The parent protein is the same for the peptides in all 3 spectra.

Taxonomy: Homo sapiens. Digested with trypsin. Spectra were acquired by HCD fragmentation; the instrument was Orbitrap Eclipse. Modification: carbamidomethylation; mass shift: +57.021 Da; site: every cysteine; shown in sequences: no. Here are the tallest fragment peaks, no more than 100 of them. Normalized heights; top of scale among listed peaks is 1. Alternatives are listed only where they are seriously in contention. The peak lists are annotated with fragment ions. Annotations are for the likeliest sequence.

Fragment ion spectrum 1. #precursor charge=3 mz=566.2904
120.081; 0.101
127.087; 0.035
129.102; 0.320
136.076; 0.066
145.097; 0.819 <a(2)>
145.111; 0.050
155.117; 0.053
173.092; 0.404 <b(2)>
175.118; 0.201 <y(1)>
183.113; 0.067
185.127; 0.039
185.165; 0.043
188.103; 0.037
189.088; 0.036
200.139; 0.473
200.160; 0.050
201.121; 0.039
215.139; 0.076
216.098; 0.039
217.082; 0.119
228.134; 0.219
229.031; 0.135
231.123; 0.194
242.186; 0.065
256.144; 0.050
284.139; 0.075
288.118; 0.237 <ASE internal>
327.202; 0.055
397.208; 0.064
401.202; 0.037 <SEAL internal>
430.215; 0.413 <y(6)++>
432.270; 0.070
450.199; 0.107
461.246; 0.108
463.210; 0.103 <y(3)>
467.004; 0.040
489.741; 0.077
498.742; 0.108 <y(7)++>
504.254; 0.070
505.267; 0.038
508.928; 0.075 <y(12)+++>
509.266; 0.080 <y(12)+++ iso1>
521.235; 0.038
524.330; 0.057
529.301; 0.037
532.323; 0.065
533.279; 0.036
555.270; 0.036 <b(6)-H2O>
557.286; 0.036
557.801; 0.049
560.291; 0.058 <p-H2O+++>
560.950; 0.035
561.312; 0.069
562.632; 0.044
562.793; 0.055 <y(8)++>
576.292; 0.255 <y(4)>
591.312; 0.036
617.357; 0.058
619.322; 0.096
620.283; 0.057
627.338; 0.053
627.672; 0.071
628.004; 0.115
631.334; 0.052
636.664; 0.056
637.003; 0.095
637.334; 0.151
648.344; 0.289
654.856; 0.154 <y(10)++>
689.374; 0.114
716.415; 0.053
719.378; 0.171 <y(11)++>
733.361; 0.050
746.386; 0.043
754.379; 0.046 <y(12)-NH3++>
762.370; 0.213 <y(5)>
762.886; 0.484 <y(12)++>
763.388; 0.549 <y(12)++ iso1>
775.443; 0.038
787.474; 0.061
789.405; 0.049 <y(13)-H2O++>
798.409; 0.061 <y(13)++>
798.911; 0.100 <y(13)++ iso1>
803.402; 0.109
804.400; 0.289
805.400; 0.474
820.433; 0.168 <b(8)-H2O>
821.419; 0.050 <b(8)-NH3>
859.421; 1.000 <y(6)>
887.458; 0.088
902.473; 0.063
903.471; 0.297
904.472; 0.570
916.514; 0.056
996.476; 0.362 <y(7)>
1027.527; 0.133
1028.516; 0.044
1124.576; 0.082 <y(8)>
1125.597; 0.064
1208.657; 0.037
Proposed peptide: TASEALKHPWICQR - 99%

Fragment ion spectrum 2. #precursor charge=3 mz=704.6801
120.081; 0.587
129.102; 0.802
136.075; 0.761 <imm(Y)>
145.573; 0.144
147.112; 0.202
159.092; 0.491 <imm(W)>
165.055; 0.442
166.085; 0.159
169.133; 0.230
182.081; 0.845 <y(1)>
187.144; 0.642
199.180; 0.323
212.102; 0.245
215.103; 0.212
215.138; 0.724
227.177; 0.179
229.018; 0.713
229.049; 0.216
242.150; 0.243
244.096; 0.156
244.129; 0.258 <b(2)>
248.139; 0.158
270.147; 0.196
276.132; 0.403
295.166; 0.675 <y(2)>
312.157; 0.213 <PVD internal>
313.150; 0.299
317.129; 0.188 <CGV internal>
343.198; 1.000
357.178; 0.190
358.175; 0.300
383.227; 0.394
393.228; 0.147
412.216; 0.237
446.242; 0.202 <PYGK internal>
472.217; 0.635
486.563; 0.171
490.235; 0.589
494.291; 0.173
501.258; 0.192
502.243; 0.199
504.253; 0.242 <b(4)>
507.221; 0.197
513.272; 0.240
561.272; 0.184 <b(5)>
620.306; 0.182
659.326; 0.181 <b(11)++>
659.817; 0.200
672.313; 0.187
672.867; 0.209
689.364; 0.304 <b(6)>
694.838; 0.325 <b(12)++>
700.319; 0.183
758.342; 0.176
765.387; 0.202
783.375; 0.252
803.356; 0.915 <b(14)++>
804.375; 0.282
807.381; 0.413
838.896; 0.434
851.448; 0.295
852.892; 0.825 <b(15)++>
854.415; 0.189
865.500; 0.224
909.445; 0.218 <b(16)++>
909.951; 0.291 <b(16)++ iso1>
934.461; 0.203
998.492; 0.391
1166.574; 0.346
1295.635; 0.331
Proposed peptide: KDPYGKPVDMWACGVILY - 99%

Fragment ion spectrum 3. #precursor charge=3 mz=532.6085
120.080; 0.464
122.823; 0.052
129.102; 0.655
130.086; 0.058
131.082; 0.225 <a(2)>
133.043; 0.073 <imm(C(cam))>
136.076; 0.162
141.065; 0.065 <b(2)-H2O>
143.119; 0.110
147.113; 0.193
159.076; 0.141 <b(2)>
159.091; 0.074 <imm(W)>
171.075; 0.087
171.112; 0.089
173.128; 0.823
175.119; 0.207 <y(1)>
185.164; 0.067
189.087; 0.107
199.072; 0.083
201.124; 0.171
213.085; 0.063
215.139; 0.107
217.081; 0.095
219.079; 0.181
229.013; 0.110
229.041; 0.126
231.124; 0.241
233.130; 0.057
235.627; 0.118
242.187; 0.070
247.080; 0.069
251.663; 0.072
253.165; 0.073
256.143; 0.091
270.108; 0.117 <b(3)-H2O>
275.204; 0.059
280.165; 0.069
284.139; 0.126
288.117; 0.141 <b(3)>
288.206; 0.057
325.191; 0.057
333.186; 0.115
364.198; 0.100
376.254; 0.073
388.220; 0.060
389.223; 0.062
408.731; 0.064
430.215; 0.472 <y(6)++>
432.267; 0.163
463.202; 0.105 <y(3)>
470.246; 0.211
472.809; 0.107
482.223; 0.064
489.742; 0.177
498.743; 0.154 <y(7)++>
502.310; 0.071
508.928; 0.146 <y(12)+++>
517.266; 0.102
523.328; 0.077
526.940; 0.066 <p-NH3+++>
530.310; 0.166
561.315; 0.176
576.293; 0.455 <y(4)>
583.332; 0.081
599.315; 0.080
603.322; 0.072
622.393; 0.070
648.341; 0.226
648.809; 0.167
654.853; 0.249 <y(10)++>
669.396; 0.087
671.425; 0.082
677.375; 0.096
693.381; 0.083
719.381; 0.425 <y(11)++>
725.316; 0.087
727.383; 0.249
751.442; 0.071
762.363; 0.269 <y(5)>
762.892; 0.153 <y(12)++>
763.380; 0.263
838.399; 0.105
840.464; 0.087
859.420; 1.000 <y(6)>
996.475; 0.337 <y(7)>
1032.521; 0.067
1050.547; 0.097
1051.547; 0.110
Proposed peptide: ASEALKHPWICQR - 99%

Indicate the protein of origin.
Calcium/calmodulin-dependent protein kinase type II subunit delta (CAMK2D, Q13557).

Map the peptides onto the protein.
KDPYGKPVDMWACGVILY (188-205), TASEALKHPWICQR (262-275), ASEALKHPWICQR (263-275).

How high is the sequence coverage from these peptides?
6% (32 of 499 residues).